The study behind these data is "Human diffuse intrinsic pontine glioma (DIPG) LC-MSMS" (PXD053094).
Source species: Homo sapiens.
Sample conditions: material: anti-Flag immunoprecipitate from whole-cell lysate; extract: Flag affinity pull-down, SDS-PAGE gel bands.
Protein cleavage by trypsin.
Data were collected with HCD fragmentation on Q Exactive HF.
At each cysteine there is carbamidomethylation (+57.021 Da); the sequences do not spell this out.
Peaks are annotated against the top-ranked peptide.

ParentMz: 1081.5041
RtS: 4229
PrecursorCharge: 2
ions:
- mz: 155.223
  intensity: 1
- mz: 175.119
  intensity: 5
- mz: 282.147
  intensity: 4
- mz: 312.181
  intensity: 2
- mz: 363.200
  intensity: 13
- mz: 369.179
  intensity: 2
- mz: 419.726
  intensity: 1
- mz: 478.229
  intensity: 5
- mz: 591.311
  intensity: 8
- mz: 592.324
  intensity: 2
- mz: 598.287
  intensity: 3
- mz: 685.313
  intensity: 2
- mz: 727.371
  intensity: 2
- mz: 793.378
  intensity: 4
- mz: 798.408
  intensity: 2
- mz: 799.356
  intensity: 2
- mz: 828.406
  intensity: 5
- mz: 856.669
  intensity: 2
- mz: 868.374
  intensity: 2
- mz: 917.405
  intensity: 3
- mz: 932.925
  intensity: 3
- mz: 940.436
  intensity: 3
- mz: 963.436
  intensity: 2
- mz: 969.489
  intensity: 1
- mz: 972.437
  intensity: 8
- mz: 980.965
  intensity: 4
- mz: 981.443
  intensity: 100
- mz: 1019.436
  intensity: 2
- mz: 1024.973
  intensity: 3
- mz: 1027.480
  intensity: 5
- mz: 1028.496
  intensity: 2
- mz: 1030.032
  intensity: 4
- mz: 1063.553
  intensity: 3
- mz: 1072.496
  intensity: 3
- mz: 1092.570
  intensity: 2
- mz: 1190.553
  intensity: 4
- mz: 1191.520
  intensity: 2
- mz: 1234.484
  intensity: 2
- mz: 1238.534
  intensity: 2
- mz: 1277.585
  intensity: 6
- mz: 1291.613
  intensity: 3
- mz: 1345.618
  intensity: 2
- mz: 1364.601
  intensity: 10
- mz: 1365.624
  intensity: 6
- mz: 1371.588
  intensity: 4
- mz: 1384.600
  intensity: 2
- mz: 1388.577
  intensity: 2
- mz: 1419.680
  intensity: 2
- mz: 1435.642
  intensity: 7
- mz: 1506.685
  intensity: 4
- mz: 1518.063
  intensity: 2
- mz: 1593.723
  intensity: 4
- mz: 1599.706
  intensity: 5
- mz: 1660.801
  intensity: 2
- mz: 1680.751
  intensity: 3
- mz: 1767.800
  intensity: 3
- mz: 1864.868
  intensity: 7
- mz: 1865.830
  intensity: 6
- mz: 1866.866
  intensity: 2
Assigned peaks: y1 +R 175.119, y3 +ST 363.200, y4 +N[+0.9840] 478.229, y5 +L 591.311, y7 +SD 793.378, y8 +F 940.436, y9 +S 1027.480, y10 +Y 1190.553, y11 +S 1277.585, y12 +S 1364.601, y13 +A 1435.642, y14 +A 1506.685, y15 +S 1593.723, y16 +S 1680.751, y17 +S 1767.800, y18 +P 1864.868, y18²⁺ 932.925, y19²⁺ +P 981.443, y20²⁺ +S 1024.973, b8 727.371, b9 +A 798.408, y19-H2O²⁺ 972.437, p-H2O²⁺ 1072.496, internal SPP 282.147, internal SPPS 369.179
Proposed sequence: LSPPSSSAASSYSFSDLN[+0.9840]STR, 0.99
Modified residues: deamidation on N18
Elemental formula: C91H140N24O37
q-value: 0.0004
Source protein: Emerin (EMD, P50402)
Protein's organism: Homo sapiens
Precursor neutral mass: 2160.994 Da
Order not fixed by the main ion series: S15-D16, S19-T20